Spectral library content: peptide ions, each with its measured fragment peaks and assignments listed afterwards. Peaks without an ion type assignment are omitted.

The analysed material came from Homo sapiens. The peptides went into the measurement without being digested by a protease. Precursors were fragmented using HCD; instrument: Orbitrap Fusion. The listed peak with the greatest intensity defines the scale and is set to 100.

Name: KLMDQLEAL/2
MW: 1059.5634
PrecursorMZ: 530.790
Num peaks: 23
84.04 16 E-H2O immonium
84.08 40 K-NH3 immonium
86.10 100 L/I immonium
101.07 6 Q immonium
102.05 15 E immonium
132.10 74 y(1)+
203.14 56 y(2)+
243.13 5 int(LE)
244.09 7 int(DQ)
332.18 5 y(3)+
373.23 11 b(3)+
375.13 7 int(MDQ)
429.72 10 b(7)++
465.24 23 b(8)++
488.22 5 int(LMDQ)
488.25 8 b(4)+
521.78 7 prec-H2O++
599.29 6 b(5)-NH3+
616.31 17 b(5)+
701.40 5 a(6)+
729.40 27 b(6)+
858.44 85 b(7)+
929.48 69 b(8)+
Confidence: 99%